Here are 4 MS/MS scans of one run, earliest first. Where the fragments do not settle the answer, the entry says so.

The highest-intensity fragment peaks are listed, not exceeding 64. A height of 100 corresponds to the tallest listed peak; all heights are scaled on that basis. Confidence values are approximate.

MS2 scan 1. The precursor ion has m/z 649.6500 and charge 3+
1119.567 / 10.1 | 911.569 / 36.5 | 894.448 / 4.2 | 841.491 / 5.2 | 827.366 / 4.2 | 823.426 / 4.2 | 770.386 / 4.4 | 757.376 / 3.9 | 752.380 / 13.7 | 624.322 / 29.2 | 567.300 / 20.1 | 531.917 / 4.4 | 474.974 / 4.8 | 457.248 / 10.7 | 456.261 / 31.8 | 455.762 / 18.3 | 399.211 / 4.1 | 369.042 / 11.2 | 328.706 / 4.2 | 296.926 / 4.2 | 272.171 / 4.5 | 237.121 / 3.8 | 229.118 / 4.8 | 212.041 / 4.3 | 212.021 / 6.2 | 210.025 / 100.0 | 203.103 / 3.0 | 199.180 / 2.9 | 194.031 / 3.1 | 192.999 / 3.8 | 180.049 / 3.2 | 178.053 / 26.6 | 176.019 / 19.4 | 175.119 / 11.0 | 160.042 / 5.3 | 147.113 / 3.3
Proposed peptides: {"LDGFGAHEPQAAQGPASHR with an M+1 precursor": "99%"}
Modifications: none
Intensity explained: 24%
Bond coverage: 9 of 18
Residues the ladder does not order: L1-D2, G3-E8, P9-Q10, P15-A16, S17-H18
Peak identities: {"y(1)": 175.12, "b(2)": 229.12, "y(3)": 399.21, "y(5)": 567.30, "y(6)": 624.32, "y(7)": 752.38, "y(8)": 823.43, "b(8)": 827.37, "y(9)": 894.45, "y(11)": 1119.57}

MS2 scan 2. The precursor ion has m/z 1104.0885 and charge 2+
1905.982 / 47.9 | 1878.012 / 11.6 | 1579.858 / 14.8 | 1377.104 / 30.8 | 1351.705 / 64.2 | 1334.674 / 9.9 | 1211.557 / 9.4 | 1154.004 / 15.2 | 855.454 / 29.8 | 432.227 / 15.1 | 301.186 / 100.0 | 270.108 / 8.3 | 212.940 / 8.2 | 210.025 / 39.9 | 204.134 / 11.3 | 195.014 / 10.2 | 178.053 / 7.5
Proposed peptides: {"TGINEINLPPRQPGSSIMPGK with an M+1 precursor": "60%"}
Peak identities: {"y(2)": 204.13, "y(3)": 301.19, "y(4)": 432.23, "b(8)": 855.45, "y(13)-NH3": 1334.67, "y(13)": 1351.71, "b(18)": 1905.98}

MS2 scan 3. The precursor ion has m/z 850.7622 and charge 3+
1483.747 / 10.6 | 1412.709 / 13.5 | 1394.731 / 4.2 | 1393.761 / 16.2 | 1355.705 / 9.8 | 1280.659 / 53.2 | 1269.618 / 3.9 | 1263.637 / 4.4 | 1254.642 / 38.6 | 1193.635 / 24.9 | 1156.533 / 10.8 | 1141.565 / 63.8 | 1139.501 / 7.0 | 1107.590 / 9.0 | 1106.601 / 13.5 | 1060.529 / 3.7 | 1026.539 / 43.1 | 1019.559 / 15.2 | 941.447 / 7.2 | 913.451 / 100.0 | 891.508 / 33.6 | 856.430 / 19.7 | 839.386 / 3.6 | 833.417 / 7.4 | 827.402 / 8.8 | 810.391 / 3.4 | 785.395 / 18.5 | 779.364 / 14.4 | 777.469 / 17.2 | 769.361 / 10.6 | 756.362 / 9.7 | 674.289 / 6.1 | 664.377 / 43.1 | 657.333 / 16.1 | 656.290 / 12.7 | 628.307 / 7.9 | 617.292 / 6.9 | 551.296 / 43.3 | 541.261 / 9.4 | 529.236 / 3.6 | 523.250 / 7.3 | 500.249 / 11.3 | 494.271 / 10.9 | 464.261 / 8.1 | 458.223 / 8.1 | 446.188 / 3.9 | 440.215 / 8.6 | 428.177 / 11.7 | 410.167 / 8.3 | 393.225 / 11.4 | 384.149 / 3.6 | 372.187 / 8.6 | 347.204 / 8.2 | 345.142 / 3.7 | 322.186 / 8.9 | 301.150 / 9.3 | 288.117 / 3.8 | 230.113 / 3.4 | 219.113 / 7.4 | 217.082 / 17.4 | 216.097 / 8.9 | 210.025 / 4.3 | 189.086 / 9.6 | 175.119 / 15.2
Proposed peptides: {"TAQAQQQANSQISSSQNLISAAFR with an M+1 precursor": "99%"}
Modifications: none
Intensity explained: 54%
Bond coverage: 20 of 23
Residues the ladder does not order: T1-Q3, S10-Q11
Peak identities: {"y(1)": 175.12, "int(SQ)": 216.10, "int(AF)": 219.11, "int(SAA)": 230.11, "b(3)": 301.15, "y(2)": 322.19, "b(4)": 372.19, "y(3)": 393.23, "y(4)": 464.26, "b(5)": 500.25, "y(5)": 551.30, "b(6)": 628.31, "y(6)": 664.38, "b(7)": 756.36, "y(7)": 777.47, "b(8)": 827.40, "y(8)": 891.51, "a(9)": 913.45, "b(9)": 941.45, "y(9)": 1019.56, "y(10)": 1106.60, "b(11)-NH3": 1139.50, "b(11)": 1156.53, "y(11)": 1193.64, "y(12)-NH3": 1263.64, "b(12)": 1269.62, "y(12)": 1280.66, "y(13)": 1393.76}

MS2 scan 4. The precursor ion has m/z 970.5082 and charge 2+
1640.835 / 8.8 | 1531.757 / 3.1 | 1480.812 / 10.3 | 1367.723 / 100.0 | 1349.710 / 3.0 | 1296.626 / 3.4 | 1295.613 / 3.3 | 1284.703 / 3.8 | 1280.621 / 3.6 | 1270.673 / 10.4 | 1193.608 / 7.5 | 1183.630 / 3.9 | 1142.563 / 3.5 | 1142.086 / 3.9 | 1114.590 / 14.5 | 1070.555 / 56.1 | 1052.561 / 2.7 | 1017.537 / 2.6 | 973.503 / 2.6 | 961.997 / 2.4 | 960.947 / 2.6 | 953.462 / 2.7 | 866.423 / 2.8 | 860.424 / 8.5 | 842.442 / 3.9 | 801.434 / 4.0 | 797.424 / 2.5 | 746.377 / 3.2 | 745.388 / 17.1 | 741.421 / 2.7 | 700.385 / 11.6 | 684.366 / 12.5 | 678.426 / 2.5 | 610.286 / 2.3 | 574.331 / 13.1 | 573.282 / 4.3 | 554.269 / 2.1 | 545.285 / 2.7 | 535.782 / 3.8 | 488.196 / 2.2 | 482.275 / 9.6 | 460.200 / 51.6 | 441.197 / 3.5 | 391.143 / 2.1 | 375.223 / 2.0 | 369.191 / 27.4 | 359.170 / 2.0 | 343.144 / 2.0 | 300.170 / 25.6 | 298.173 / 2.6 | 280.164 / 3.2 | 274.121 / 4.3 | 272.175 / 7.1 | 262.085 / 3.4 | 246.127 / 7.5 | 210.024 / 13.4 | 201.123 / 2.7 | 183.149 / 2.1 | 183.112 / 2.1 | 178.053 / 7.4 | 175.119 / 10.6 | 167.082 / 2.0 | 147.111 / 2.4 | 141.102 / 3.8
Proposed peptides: {"LWC(cam)LPSLPLNGN(deam)GKVDR": "70%", "LWC(cam)LPSLPLN(deam)GNGKVDR": "30%"}
Peak identities (best match): {"y(1)": 175.12, "int(SL-H2O)": 183.11, "int(SL)": 201.12, "int(C(cam)L-CO)": 246.13, "a(2)": 272.18, "int(C(cam)L)": 274.12, "b(2)": 300.17, "b(3)": 460.20, "y(10)(2+)": 535.78, "a(4)": 545.29, "b(4)": 573.28, "y(5)": 574.33, "y(13)(2+)": 684.37, "y(7)": 746.38, "y(8)": 860.42, "prec-NH3(2+)": 962.00, "y(9)": 973.50, "y(10)": 1070.56, "y(11)": 1183.63, "y(12)": 1270.67, "y(13)-H2O": 1349.71, "y(13)": 1367.72, "y(14)": 1480.81, "y(15)": 1640.84}

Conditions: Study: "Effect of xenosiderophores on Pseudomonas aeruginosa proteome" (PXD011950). The sample under study is from Pseudomonas aeruginosa PAO1. Sample conditions: strain: PAO1; material: cell lysate; medium: iron-starvation medium. Digestion protease: trypsin. Source instrument: Q Exactive.